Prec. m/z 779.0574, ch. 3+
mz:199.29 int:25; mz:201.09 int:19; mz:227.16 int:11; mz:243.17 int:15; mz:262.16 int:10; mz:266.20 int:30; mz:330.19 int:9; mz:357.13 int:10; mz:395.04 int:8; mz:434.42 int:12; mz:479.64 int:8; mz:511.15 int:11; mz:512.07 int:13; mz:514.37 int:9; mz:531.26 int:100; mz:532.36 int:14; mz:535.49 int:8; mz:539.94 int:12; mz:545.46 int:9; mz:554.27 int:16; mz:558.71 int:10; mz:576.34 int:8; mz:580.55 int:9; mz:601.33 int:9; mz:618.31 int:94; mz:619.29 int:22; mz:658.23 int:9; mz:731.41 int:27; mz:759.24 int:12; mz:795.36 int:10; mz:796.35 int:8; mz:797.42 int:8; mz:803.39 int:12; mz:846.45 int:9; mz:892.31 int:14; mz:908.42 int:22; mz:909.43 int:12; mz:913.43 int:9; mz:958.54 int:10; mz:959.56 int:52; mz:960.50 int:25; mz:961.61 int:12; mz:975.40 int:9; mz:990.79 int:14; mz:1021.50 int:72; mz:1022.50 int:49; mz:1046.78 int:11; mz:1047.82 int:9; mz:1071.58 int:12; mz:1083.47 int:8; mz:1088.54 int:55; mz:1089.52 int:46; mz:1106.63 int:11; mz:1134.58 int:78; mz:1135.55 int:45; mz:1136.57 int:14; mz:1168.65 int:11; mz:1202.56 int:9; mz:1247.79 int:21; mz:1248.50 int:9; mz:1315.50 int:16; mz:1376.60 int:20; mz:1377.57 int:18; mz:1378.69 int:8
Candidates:
1. IIGVHQEDELLEC[+125.0477]LSPATSR - 99%
Mods: N-ethylmaleimide on C13
Molecular formula: C100H163N27O35S
Precursor neutral mass: 2334.150 Da
Stretches of unproven order: G3-H5, Q6-D8, P16-T18, S19-R20
What each peak is:
y(2): 262.16
y(5): 531.26
y(6): 618.31
y(7): 731.41
y(8): 959.56
y(9): 1088.54
y(15)++: 908.42
b(2): 227.16
b(8): 892.31
b(9): 1021.50
b(10): 1134.58
b(11): 1247.79
b(12): 1376.60
b(3)-H2O or y(5)++: 266.20
y(10)++ or y(6)-NH3: 601.33
y(5) 13C: 532.36
y(6) 13C: 619.29
y(8) 13C: 960.50
b(9) 13C: 1022.50
y(9) 13C: 1089.52
b(10) 13C: 1135.55
b(12) 13C: 1377.57

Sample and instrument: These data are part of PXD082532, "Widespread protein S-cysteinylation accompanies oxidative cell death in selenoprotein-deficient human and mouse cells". Organisms in this study: Homo sapiens and Mus musculus. In situ TCA precipitation, lysis with NEM thiol blocking, acetone re-precipitation, in-gel trypsin digestion; C18 nanoLC 130-min gradient, Orbitrap Fusion Lumos with FAIMS (-40/-55/-70 V), DDA with HCD and ion-trap MS2. The sample: extract: in-gel tryptic digest. The digestion used trypsin. Note that the data were acquired on Orbitrap Fusion Lumos with HCD fragmentation. MS2 resolution: low (0.5 m/z tolerance).